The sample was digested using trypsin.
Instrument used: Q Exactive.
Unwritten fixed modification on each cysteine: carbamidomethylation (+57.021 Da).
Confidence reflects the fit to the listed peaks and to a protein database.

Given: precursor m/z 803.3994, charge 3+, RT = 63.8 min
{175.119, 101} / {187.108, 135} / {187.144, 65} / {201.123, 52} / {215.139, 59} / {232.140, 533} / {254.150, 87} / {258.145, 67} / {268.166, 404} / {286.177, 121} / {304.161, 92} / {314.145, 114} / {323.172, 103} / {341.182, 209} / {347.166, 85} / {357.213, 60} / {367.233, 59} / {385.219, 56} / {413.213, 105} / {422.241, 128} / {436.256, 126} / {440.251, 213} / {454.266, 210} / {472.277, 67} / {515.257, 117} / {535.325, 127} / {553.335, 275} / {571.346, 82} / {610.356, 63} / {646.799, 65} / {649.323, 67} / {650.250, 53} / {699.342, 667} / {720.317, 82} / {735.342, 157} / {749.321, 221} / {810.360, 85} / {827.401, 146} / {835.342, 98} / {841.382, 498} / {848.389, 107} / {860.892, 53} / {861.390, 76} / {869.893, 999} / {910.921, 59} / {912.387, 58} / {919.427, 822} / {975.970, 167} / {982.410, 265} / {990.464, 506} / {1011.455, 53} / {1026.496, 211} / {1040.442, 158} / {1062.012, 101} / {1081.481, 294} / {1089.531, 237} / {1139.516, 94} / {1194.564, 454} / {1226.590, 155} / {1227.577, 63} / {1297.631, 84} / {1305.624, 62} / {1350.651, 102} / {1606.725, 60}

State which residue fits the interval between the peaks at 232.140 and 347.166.
They sit 115.026 apart, and that matches aspartate (D) (residue mass 115.027).

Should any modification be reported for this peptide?
None.

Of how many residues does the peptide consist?
24 residues long.

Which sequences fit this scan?
VGVTTIVGPDGDAHVYQPSPADGR
Conf.: confident, 99%

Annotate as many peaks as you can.
  175.119 y(1)
  232.140 y(2)
  347.166 y(3)
  515.257 y(5)
  699.342 y(7)
  827.401 y(8)
  990.464 y(9)
  1089.531 y(10)
  1226.590 y(11)
  1297.631 y(12)
  649.323 y(12)++
  735.342 y(14)++
  841.382 y(16)++
  869.893 y(17)++
  919.427 y(18)++
  975.970 y(19)++
  1026.496 y(20)++
  357.213 b(4)
  571.346 b(6)
  860.892 y(17)-H2O++
  910.921 y(18)-NH3++
  440.251 b(5)-H2O
  553.335 b(6)-H2O
  187.144 TI-CO internal
  201.123 VT internal
  215.139 TI internal
  254.150 VGP internal
  258.145 GVT internal
  367.233 IVGP internal
  861.390 y(17)-H2O++ isotope

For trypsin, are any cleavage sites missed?
No site was missed.